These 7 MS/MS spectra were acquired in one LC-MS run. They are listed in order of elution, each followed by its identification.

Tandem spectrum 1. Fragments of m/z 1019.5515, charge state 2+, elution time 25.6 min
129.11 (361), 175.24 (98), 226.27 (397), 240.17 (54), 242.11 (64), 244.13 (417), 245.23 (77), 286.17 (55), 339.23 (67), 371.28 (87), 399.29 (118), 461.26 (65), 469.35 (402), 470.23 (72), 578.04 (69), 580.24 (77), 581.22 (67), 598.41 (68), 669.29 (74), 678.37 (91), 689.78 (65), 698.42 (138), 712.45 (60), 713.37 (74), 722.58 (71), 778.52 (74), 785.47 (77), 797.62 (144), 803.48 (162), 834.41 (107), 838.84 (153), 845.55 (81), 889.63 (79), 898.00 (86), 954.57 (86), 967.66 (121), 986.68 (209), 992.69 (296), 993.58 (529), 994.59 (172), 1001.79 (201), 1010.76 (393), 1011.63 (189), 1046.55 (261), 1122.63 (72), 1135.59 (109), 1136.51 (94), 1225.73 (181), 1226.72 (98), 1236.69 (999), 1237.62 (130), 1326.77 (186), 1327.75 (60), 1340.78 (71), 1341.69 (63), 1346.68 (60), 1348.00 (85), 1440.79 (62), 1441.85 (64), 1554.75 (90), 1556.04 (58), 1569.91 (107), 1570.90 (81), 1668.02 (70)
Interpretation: IKELNNTCEPVVTQPKPK, 0.90
Ions assigned: 129.11 -> y1-H2O, 226.27 -> y2-H2O, 242.11 -> b2, 244.13 -> y2, 371.28 -> b3, 469.35 -> y4, 470.23 -> y4 M+1, 598.41 -> b5, 698.42 -> y6, 712.45 -> b6, 785.47 -> a7, 797.62 -> y7, 834.41 -> y15^2 or b15^2, 898.00 -> b16^2, 993.58 -> y9, 994.59 -> y9 M+1, 1010.76 -> precursor-H2O^2, 1122.63 -> y10, 1225.73 -> y11, 1226.72 -> y11 M+1, 1326.77 -> y12, 1327.75 -> y12 M+1, 1340.78 -> b12, 1341.69 -> b12 M+1, 1440.79 -> y13, 1441.85 -> b13, 1554.75 -> y14, 1569.91 -> b14, 1570.90 -> b14 M+1, 1668.02 -> y15

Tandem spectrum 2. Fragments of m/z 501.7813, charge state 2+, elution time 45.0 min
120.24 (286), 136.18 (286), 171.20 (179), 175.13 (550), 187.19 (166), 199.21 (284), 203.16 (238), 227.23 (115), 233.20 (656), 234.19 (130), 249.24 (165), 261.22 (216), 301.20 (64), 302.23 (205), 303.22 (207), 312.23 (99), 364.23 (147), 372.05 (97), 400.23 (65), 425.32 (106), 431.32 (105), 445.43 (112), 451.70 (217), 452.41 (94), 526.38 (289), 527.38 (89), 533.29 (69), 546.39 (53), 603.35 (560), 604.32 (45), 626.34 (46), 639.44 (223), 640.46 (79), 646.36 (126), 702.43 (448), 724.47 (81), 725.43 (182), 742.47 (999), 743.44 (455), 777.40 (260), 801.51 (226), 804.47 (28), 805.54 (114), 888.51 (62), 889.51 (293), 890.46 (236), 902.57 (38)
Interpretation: LFCLTLHR, 0.90
Ions assigned: 120.24 -> immonium F, 175.13 -> y1, 233.20 -> a2, 261.22 -> b2, 312.23 -> y2, 364.23 -> b3, 372.05 -> y6^2, 425.32 -> y3, 445.43 -> y7^2, 526.38 -> y4, 527.38 -> y4 M+1, 639.44 -> y5, 640.46 -> y5 M+1, 724.47 -> y6-H2O, 725.43 -> y6-NH3, 742.47 -> y6, 743.44 -> y6 M+1, 889.51 -> y7

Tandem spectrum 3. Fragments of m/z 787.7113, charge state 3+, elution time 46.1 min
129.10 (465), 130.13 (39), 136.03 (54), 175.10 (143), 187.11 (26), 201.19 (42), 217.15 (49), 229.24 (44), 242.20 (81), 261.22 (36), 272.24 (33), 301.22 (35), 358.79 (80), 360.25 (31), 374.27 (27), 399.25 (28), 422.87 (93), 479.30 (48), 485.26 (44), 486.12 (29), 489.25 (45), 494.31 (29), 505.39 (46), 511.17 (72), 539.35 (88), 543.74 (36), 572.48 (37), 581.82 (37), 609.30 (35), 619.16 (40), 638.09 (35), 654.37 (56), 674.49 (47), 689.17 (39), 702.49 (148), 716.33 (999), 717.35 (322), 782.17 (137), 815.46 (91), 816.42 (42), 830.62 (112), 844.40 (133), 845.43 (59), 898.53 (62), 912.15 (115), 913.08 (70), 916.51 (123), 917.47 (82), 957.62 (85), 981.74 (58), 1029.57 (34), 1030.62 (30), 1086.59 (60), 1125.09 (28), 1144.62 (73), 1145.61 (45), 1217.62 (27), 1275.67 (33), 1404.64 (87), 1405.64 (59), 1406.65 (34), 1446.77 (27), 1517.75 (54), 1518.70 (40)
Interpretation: ICANHYITPMMELKPNAGSDR, 0.90
Ions assigned: 175.10 -> y1, 217.15 -> b2, 272.24 -> y2-H2O, 358.79 -> y7^2, 360.25 -> y3-NH3, 374.27 -> a4, 422.87 -> y8^2, 479.30 -> y9^2, 505.39 -> y5, 539.35 -> b5, 609.30 -> y11^2, 702.49 -> b6, 716.33 -> y7, 717.35 -> y7 M+1, 782.17 -> precursor-H2O^3, 815.46 -> b7, 816.42 -> b7 M+1, 830.62 -> y15^2, 844.40 -> y8, 845.43 -> y8 M+1, 898.53 -> b8-H2O, 912.15 -> y16^2, 916.51 -> b8, 917.47 -> b8 M+1, 957.62 -> y9, 1086.59 -> y10, 1144.62 -> b10, 1145.61 -> b10 M+1, 1217.62 -> y11, 1275.67 -> b11, 1404.64 -> b12, 1405.64 -> b12 M+1, 1517.75 -> b13, 1518.70 -> b13 M+1

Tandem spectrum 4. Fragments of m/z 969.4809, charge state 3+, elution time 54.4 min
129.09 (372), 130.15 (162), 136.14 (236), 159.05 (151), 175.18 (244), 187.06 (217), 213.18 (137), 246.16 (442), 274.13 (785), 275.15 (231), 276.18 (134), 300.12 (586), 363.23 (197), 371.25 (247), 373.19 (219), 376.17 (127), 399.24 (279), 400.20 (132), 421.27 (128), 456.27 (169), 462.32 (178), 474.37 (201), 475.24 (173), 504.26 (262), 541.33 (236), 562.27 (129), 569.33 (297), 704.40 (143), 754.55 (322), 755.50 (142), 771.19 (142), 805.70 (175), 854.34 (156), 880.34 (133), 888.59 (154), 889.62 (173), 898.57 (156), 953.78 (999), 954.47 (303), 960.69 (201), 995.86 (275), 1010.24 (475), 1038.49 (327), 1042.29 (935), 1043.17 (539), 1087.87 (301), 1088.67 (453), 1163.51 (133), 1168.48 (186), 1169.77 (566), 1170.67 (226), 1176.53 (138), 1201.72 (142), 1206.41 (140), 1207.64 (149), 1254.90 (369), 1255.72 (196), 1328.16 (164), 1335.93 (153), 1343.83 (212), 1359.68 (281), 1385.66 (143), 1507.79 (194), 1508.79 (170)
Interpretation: SPDVGLYGVIPECGETYHSDLAEAKKK, 0.90
Ions assigned: 129.09 -> y1-H2O, 136.14 -> immonium Y, 300.12 -> b3, 371.25 -> a4, 399.24 -> b4, 456.27 -> b5, 474.37 -> y4, 541.33 -> a6, 569.33 -> b6, 704.40 -> a7, 888.59 -> b9, 953.78 -> y17^2, 1010.24 -> y18^2, 1087.87 -> y20^2, 1169.77 -> y21^2, 1254.90 -> y23^2

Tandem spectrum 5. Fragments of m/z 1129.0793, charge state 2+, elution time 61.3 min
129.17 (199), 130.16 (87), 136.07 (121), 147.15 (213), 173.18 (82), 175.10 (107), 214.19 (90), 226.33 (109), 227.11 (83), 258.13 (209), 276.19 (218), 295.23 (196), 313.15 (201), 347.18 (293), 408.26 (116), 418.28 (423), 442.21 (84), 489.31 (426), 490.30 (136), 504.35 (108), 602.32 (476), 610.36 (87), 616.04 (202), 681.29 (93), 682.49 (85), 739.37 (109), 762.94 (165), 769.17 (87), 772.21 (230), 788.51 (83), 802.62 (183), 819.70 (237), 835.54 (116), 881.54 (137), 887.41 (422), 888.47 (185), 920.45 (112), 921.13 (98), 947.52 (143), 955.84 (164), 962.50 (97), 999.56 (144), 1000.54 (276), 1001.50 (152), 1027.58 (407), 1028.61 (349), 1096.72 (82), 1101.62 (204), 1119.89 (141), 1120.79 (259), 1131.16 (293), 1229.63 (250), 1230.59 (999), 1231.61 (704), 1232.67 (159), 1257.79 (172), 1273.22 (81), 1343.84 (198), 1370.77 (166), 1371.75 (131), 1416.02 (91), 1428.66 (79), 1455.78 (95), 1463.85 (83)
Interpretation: VWSRNEDITEPQSILAAAEK, 0.99
Ions assigned: 129.17 -> y1-H2O, 147.15 -> y1, 258.13 -> a2 or y2-H2O, 276.19 -> y2, 347.18 -> y3, 418.28 -> y4, 489.31 -> y5, 490.30 -> y5 M+1, 602.32 -> y6, 616.04 -> b10^2, 802.62 -> y8, 887.41 -> b7, 888.47 -> b7 M+1, 920.45 -> b16^2, 1000.54 -> b8, 1001.50 -> b8 M+1, 1027.58 -> y10, 1101.62 -> b9, 1230.59 -> b10, 1231.61 -> b10 M+1, 1257.79 -> y12, 1370.77 -> y13, 1371.75 -> y13 M+1, 1455.78 -> b12

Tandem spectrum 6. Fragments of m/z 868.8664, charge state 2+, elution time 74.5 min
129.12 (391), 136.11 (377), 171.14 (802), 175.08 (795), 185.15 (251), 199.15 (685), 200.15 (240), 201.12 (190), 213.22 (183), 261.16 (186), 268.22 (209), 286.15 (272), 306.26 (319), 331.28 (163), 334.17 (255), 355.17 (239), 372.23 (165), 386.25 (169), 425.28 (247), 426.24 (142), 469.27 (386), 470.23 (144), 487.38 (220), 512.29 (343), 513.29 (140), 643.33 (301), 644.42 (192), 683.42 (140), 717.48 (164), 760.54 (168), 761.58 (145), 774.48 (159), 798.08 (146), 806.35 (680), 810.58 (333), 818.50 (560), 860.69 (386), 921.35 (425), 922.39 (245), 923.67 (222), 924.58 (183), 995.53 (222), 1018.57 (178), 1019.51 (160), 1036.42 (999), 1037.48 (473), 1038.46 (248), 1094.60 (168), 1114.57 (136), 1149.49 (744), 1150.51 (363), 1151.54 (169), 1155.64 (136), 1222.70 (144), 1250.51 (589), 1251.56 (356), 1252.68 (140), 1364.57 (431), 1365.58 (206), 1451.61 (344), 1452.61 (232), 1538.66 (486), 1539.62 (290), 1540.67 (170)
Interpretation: TPSSNTLDDYMSCFR, 0.90
Ions assigned: 136.11 -> immonium Y, 171.14 -> a2, 175.08 -> y1, 199.15 -> b2, 268.22 -> b3-H2O, 286.15 -> b3, 355.17 -> b4-H2O, 425.28 -> y3, 469.27 -> b5-H2O, 487.38 -> b5, 512.29 -> y4, 513.29 -> y4 M+1, 643.33 -> y5, 717.48 -> y12-H2O^2, 806.35 -> y6, 818.50 -> y14^2, 860.69 -> precursor-NH3^2, 921.35 -> y7, 922.39 -> y7 M+1, 1036.42 -> y8, 1037.48 -> y8 M+1, 1094.60 -> b10, 1149.49 -> y9, 1150.51 -> y9 M+1, 1250.51 -> y10, 1251.56 -> y10 M+1, 1364.57 -> y11, 1365.58 -> y11 M+1, 1451.61 -> y12, 1452.61 -> y12 M+1, 1538.66 -> y13, 1539.62 -> y13 M+1

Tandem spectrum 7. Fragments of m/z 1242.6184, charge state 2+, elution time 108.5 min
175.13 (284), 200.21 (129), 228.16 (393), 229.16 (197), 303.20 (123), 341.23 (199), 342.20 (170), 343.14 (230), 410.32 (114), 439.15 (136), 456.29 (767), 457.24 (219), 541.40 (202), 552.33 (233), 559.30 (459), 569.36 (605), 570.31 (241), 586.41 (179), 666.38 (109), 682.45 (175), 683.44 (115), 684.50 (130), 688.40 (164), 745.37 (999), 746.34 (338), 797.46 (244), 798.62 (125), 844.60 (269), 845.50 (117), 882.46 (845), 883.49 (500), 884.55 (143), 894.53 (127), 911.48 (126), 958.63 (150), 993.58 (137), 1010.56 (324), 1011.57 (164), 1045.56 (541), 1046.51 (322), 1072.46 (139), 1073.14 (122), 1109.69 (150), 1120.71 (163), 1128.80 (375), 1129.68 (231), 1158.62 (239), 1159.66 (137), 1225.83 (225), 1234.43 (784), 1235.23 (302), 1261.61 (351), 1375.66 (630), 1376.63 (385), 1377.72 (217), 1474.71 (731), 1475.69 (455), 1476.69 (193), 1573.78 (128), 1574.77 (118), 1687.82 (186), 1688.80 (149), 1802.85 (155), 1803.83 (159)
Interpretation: LDINLLDNVVNCLYHGEGAQQR, 0.90
Ions assigned: 175.13 -> y1, 229.16 -> b2, 303.20 -> y2, 342.20 -> b3, 439.15 -> b4-NH3, 456.29 -> b4, 457.24 -> b4 M+1, 541.40 -> a5, 552.33 -> b5-NH3, 559.30 -> y5, 569.36 -> b5, 570.31 -> b5 M+1, 682.45 -> b6, 688.40 -> y6, 745.37 -> y7, 746.34 -> y7 M+1, 797.46 -> b7, 798.62 -> b7 M+1, 844.60 -> y15^2, 882.46 -> y8, 883.49 -> y8 M+1, 894.53 -> b8-NH3, 911.48 -> b8, 958.63 -> y17^2, 993.58 -> b9-NH3, 1010.56 -> b9, 1011.57 -> b9 M+1, 1045.56 -> y9, 1046.51 -> y9 M+1, 1109.69 -> b10, 1128.80 -> y20^2, 1158.62 -> y10, 1159.66 -> y10 M+1, 1261.61 -> y11, 1375.66 -> y12, 1376.63 -> y12 M+1, 1474.71 -> y13, 1475.69 -> y13 M+1, 1573.78 -> y14, 1574.77 -> y14 M+1, 1687.82 -> y15, 1688.80 -> y15 M+1, 1802.85 -> y16, 1803.83 -> y16 M+1

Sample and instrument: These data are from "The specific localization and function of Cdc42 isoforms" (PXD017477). Origin (species): Homo sapiens. Recorded for this sample: strain: HEK; material: cell lysate; extract: GFP-Trap immunoprecipitation, on-bead trypsin/LysC digest; time: 2 days after transfection. Proteins were digested with trypsin. The measurements used Orbitrap Fusion as the mass spectrometer and HCD for fragmentation. MS2 resolution: low (0.5 m/z tolerance).